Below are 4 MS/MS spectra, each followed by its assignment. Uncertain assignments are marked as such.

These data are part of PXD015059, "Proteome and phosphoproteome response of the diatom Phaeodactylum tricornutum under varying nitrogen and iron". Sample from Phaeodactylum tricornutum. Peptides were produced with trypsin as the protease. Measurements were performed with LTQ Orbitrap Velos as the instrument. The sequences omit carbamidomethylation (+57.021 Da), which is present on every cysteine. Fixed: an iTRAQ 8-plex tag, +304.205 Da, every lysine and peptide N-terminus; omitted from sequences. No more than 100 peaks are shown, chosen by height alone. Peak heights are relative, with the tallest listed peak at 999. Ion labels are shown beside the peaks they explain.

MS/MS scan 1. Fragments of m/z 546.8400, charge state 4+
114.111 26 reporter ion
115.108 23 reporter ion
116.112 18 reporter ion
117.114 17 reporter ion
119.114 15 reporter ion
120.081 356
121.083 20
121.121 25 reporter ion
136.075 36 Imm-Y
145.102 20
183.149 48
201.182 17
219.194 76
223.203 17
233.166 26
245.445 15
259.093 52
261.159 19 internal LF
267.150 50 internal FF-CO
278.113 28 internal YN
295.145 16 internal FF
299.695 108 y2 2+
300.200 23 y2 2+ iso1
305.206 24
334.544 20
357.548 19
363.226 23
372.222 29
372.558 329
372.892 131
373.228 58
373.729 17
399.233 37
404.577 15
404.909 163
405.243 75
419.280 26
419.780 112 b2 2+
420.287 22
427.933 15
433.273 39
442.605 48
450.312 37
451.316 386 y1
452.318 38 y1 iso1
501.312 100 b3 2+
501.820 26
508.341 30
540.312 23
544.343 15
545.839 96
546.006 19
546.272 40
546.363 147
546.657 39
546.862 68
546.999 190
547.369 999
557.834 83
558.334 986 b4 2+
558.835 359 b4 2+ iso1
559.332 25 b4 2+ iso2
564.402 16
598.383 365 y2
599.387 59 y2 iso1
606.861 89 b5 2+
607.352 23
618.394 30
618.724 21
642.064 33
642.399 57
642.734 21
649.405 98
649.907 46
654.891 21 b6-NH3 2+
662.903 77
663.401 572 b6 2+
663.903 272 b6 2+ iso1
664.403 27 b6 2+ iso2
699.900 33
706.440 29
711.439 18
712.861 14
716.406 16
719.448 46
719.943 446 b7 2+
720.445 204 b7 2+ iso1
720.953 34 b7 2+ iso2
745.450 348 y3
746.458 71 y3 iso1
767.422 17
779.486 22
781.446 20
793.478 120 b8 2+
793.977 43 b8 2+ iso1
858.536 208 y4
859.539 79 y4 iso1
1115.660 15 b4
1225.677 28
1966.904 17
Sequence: TKYNPLLFFK picked at isotope +1
Match probability: 99%
Competing matches: none
Mods: only the fixed ones; Calculated mass: 2182.3282 Da; Matched intensity: 56%; Species: Phaeodactylum tricornutum

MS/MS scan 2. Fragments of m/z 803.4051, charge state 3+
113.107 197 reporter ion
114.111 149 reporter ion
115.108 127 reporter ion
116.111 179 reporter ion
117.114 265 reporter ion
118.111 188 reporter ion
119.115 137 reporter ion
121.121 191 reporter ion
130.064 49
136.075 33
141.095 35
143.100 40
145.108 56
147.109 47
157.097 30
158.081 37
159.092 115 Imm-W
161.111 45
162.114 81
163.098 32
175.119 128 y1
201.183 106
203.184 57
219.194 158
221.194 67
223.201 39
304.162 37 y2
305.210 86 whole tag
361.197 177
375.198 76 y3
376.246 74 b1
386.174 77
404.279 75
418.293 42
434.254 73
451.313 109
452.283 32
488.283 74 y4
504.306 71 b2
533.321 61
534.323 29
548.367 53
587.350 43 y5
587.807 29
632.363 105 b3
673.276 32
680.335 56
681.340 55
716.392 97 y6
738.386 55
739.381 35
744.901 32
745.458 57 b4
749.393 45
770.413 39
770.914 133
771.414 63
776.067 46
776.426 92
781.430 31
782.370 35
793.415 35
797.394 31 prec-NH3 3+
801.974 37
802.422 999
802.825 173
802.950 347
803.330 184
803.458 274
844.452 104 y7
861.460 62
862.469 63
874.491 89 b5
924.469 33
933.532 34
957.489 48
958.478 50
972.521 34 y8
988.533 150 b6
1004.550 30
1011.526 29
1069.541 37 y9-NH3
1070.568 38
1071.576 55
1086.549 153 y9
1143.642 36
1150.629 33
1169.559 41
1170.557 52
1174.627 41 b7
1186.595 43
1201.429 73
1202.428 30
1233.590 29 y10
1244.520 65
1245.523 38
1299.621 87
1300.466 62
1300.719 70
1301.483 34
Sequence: AQQLENWM[Oxidation]NQQEVLAER picked at isotope +1
Match probability: 99%
Competing matches: none
Mods: oxidation on M8; Calculated mass: 2406.1905 Da; Matched intensity: 35%; Species: Phaeodactylum tricornutum

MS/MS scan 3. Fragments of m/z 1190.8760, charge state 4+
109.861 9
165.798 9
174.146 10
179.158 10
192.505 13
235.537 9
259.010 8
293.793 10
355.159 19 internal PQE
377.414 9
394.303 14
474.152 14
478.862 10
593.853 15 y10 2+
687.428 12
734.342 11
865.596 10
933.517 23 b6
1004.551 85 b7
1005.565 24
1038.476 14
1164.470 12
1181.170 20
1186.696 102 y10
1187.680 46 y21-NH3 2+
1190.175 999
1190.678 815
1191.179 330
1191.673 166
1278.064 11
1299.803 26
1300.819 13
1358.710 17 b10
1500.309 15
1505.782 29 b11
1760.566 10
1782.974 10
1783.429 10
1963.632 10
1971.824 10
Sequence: TELDVAAPQEFPNDM[Oxidation]IFEQDPIQIVNAILPLYLNGQILR picked at isotope +2
Match probability: 20%
Competing matches: TELDVAAPQEFPN[Deamidated]DM[Oxidation]IFEQDPIQIVNAILPLYLNGQILR picked at isotope +1 (prob. 15%); TELDVAAPQEFPNDM[Oxidation]IFEQDPIQIVN[Deamidated]AILPLYLNGQILR picked at isotope +1 (prob. 15%); none of these (prob. 50%)
Deamidation and a 13C precursor both add about 1 Da.

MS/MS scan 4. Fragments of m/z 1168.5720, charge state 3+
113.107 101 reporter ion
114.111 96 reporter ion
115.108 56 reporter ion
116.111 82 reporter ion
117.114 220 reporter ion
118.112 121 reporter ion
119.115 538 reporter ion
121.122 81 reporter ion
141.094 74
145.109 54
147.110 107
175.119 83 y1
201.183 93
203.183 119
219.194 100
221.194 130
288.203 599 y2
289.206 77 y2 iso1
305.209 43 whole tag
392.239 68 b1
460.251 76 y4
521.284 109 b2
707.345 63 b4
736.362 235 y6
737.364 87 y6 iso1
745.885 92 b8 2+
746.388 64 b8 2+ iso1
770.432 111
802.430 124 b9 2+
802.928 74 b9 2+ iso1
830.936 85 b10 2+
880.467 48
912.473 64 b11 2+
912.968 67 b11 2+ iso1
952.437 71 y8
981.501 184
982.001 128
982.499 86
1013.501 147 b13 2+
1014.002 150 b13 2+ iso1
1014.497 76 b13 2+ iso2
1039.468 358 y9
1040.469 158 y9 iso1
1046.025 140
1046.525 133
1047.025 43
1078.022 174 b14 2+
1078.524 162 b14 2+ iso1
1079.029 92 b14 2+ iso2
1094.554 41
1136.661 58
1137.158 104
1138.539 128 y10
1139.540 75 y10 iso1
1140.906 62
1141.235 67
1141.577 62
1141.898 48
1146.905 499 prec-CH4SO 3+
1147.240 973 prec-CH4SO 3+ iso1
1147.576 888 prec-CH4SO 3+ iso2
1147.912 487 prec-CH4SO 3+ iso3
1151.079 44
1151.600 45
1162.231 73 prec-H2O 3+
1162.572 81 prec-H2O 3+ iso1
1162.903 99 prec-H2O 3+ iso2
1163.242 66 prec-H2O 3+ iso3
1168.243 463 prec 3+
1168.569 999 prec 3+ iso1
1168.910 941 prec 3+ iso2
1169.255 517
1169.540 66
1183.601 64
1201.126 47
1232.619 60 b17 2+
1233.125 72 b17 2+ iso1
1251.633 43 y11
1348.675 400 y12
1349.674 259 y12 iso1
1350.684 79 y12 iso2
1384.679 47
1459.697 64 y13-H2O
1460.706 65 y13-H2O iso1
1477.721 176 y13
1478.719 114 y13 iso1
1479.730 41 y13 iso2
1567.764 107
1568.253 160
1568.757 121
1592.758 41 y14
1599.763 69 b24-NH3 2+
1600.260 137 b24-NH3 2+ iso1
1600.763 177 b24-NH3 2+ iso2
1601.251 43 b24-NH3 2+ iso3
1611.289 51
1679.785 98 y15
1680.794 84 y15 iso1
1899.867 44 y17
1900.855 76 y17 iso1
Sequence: SEGEM[Oxidation]KGFLGYSDEPLVSTDFEGDLR picked at isotope +1
Match probability: 99%
Competing matches: none
Mods: oxidation on M5; Calculated mass: 3501.7071 Da; Matched intensity: 79%; Species: Phaeodactylum tricornutum